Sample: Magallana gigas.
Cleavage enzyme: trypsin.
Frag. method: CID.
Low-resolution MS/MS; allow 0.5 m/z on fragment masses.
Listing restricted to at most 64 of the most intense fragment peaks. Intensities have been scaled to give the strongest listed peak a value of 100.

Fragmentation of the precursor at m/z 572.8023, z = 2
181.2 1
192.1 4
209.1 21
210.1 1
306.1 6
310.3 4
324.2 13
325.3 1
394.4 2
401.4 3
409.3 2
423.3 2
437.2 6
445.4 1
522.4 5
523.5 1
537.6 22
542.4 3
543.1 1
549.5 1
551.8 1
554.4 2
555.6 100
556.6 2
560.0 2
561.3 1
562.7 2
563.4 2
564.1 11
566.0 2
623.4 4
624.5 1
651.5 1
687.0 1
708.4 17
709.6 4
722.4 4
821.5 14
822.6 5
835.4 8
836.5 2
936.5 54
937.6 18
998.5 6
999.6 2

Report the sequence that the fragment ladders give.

The neutral mass calculated from the precursor m/z 572.8023 and charge 2+ is 1143.590 Da.

From a start of water plus a proton (19.018), the y ions read from the C-terminal end:
y2 310.3: +291.3 = a gap, perhaps K/Q + Y
y3 423.3: +113.0 = L/I
y4 522.4: +99.1 = V
y(n) 708.4: +186.0 = a gap, perhaps W, or A + D, or E + G, or S + V
y(n) 821.5: +113.1 = L/I
y(n) 936.5: +115.0 = D
Last y ion to whole peptide (MH+): 208.1 = a gap, perhaps A + H

b ladder, starting at 1.007 for a proton, read from the N-terminus:
b2 209.1: +208.1 = a gap, perhaps A + H
b3 324.2: +115.1 = D
b4 437.2: +113.0 = L/I
b(n) 623.4: +186.2 = a gap, perhaps W, or A + D, or E + G, or S + V
b(n) 722.4: +99.0 = V
b(n) 835.4: +113.0 = L/I
b(n) 998.5: +163.1 = Y
End of the b ladder to MH+ - H2O: 128.1 = K/Q

The steps fix [208.1 Da]DL[186.2 Da]VLY(K/Q), where a mass stands for residues that they leave open. Mass does not tell L from I, so L stands for either.

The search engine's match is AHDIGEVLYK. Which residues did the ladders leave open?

- AH: calculated 208.096, observed 208.1
- GE: calculated 186.064, observed 186.2
The whole peptide comes to 1143.592 Da, against 1143.590 measured.

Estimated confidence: 99%
Annotated peaks: {"181.2": "a2", "192.1": "b2-NH3", "209.1": "b2", "306.1": "b3-H2O", "310.3": "y2", "324.2": "b3", "423.3": "y3", "437.2": "b4", "522.4": "y4", "523.5": "y4 M+1", "537.6": "y9++", "564.1": "precursor-H2O++", "623.4": "b6", "624.5": "b6 M+1", "708.4": "y6", "709.6": "y6 M+1", "722.4": "b7", "821.5": "y7", "822.6": "y7 M+1", "835.4": "b8", "836.5": "b8 M+1", "936.5": "y8", "937.6": "y8 M+1", "998.5": "b9", "999.6": "b9 M+1"}